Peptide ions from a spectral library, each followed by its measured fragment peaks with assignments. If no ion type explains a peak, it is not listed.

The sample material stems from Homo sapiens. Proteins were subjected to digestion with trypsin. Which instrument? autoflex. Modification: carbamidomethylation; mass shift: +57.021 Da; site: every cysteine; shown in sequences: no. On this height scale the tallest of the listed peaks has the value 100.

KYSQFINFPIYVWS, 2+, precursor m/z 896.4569
[764.40,100] y6;[292.13,79] y2;[1238.66,66] b10;[563.29,50] b9++;[1401.73,45] b11;
[881.45,40] b7;[701.36,36] b11++;[374.21,32] int. PIY;[1500.79,31] b12;[1028.53,28] b8;
[654.33,27] b5;[864.43,26] b7-NH3;[692.85,21] b11-NH3++;[379.20,20] b3;[750.39,20] b6-NH3;
[391.20,18] y3;[843.93,16] b13++;[767.42,16] b6
Confidence in the match: firm, 99%

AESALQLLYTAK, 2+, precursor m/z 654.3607
[708.43,100] y6;[949.57,98] y8;[836.49,93] y7;[1107.64,71] y10;[595.34,58] y5;
[482.26,50] y4;[819.46,43] y7-NH3;[1020.61,37] y9;[288.12,24] b3;[600.30,21] b6;
[341.14,20] b4-H2O;[713.38,19] b7;[319.20,15] y3;[270.11,13] b3-H2O;[645.36,11] precursor-H2O++;
[359.15,10] b4;[582.28,9] b6-H2O;[818.48,9] y7-H2O;[201.09,8] b2;[545.31,8] y10-H2O++;
[1089.64,7] y10-H2O;[426.27,6] int. ALQL;[355.23,6] int. LQL
Confidence in the match: firm, 99%